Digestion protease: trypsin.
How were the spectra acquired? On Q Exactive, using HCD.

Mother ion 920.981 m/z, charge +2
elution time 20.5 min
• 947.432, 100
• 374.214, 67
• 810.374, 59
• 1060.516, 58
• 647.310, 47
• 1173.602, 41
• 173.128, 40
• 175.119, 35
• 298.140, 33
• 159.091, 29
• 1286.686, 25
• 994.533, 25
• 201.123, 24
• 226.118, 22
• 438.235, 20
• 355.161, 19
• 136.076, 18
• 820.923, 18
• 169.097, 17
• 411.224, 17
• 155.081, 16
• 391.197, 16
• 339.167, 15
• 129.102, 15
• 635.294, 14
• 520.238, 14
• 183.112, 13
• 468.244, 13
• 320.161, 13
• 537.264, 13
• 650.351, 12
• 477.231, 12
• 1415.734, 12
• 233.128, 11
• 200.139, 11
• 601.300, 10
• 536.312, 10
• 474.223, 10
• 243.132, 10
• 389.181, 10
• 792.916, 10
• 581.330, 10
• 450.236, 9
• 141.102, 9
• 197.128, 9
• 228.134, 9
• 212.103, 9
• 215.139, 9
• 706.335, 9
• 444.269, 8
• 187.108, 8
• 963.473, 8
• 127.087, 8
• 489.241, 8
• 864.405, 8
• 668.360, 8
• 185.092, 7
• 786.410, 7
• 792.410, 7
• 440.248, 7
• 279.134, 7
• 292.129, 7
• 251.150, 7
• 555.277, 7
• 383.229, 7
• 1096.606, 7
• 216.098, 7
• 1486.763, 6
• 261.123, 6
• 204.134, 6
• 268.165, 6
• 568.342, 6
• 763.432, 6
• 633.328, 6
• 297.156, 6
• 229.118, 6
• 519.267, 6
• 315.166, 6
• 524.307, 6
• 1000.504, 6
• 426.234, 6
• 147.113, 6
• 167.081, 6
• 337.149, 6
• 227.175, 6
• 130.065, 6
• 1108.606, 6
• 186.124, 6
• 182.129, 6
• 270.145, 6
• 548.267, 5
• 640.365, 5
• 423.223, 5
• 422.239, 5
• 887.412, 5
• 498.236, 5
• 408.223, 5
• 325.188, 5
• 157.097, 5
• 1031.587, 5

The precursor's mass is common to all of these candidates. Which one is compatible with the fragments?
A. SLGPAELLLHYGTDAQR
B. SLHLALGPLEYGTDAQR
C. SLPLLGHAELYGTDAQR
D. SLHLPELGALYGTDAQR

Answer: A

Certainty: 99%
Fragment annotation: 127.087: internal GP-CO, 136.076: Imm-Y, 141.102: internal PA-CO, 155.081: internal GP, 169.097: internal PA, 173.128: a2, 175.119: y1, 183.112: b2-H2O, 201.123: b2, 215.139: internal EL-CO, 226.118: internal GPA, 227.175: internal LL, 243.132: internal EL, 251.150: internal LH, 268.165: internal LGP, 298.140: internal PAE, 355.161: internal GPAE, 374.214: y3, 408.223: b5-H2O, 411.224: internal PAEL, 426.234: b5, 474.223: y8^2, 489.241: y4, 524.307: internal PAELL, 537.264: b6-H2O, 555.277: b6, 640.365: a7, 647.310: y6, 650.351: b7-H2O, 668.360: b7, 763.432: b8-H2O, 792.410: y14^2, 792.916: y14^2+i, 810.374: y7, 820.923: y15^2, 947.432: y8, 1031.587: b10, 1060.516: y9, 1173.602: y10, 1286.686: y11, 1415.734: y12, 1486.763: y13